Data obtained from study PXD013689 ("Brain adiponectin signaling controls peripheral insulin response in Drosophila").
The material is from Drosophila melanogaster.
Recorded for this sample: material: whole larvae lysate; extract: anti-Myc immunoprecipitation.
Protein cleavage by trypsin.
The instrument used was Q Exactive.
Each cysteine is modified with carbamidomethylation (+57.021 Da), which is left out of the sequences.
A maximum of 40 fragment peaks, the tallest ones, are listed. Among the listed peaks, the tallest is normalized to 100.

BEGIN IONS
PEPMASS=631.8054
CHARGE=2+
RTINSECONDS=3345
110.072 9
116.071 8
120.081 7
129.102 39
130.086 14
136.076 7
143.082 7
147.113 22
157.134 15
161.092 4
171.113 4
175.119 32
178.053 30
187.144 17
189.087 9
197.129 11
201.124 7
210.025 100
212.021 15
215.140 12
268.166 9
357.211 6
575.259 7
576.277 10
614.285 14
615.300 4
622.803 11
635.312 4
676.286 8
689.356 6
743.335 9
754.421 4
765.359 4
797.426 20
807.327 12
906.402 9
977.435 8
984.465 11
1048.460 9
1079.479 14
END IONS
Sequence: ITAAVMHM(+15.99)GGMK
Chance of being right: 70%
Could also be: ITAAVMHMGGM(+15.99)K (25%)
Measured neutral mass: 1261.596 Da
Fragment assignments for the first candidate:
y1-18	129.102
y1	147.113
a2	187.144
y1-17	130.086
b2	215.140
y7	807.327
b2-18	197.129
p-18^2	622.803
y10-64	984.465
immonium H	110.072
y8	906.402
b3-18	268.166
y10	1048.460
y6	676.286
y9	977.435
y11^2	575.259
b4	357.211